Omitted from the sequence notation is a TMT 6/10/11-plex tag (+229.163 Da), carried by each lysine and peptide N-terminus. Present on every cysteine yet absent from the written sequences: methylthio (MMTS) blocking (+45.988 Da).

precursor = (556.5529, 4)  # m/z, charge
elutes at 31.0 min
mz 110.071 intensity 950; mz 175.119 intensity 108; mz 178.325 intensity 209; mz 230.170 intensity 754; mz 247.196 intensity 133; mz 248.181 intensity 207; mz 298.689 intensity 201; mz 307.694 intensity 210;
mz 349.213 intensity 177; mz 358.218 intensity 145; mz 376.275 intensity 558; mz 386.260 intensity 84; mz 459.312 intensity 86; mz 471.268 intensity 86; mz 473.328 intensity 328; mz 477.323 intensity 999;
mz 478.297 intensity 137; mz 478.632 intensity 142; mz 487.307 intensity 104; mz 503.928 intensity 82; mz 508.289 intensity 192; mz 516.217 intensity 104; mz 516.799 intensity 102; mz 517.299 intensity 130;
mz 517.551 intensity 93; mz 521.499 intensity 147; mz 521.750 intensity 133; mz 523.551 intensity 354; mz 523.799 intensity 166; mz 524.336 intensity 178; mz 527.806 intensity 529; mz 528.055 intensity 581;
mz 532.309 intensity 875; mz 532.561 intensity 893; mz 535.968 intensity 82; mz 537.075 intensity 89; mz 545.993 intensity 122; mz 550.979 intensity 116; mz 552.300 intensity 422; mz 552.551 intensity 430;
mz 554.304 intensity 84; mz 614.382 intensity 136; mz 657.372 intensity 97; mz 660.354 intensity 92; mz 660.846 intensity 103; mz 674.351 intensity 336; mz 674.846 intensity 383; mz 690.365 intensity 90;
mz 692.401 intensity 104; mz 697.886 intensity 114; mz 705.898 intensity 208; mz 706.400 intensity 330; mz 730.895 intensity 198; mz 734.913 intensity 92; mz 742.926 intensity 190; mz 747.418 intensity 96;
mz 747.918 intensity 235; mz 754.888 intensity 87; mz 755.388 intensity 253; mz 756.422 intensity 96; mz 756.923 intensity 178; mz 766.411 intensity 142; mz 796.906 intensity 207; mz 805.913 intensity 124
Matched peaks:
y1 +K: 376.275
y2 +T: 477.323
y3 +H: 614.382
y3++: 307.694
y4++ +T: 358.218
b9++: 690.365
b10++ +E: 754.888
y2-H2O: 459.312
y3-H2O++: 298.689
b4-H3PO4++: 349.213
b10-H3PO4++: 705.898
b11-H3PO4++: 756.422
parent-NH3++++: 552.300
imm(H): 110.071
intact tag: 230.170
parent-NH3++++ isotope: 552.551
b10-H3PO4++ isotope: 706.400
Best candidate: LRES[Phospho]ERVTVETHTK
Conf.: highly likely
Alternatives: none found
Monoisotopic mass: 2222.1826 Da; Mass error: -0.0 ppm; Matched intensity: 38%; Source protein: Titin (Ttn, A2ASS6); Position in protein: 31568-31581; Organism: Mus musculus; Measured neutral mass: 2222.182 Da

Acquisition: Sample source (organism): Mus musculus. Conditions of this sample: strain: C57BL/6J; material: quadriceps muscle; extract: TiO2 phosphopeptide enrichment (acetyl-lysine flow-through); sex: female; mixed groups: young, aged, aged + Corylin, pooled reference. enzyme=trypsin. Instrument for these spectra: Orbitrap Fusion Lumos.